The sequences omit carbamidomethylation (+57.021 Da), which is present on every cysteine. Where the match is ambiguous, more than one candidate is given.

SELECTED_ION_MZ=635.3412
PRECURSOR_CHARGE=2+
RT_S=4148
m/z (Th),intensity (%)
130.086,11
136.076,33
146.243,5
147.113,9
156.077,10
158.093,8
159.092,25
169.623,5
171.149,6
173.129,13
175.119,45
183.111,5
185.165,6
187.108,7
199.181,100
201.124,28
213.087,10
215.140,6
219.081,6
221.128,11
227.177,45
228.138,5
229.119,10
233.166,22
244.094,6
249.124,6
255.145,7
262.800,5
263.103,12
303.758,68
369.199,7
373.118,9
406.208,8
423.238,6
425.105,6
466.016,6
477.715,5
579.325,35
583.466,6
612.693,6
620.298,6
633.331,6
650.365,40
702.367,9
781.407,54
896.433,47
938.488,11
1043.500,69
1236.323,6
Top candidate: LLFDMAGVTFR, 0.99
PTMs: none
Molecular formula: C59H92N14O15S
Theoretical neutral mass: 1268.6587 Da
Error: +7.2 ppm
Intensity explained: 61%
Backbone bonds with an ion: 7 of 10
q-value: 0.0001
Source protein: Deoxycytidylate deaminase (DCTD, A0A9L0R4B8)
Location: 222-232
Taxon: Equus caballus
Residues whose order the peaks leave open: G7-V8, T9-F10
Peak assignments: 158.09: y1-NH3, 173.13: int(VT-CO), 175.12: y1, 199.18: a2, 201.12: int(VT), 221.13: int(TF-CO), 227.18: b2, 228.14: int(AGV), 249.12: int(TF), 263.10: int(FD), 406.21: y3-NH3, 423.24: y3, 579.33: y5, 633.33: y6-NH3, 650.37: y6, 781.41: y7, 896.43: y8, 1043.50: y9

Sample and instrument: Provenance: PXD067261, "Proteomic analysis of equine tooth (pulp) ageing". The sample analysed here came from Equus caballus. Sample conditions: material: dental pulp of cheek tooth; extract: guanidine hydrochloride extract. Cleaved with trypsin. The instrument in this experiment was Q Exactive HF.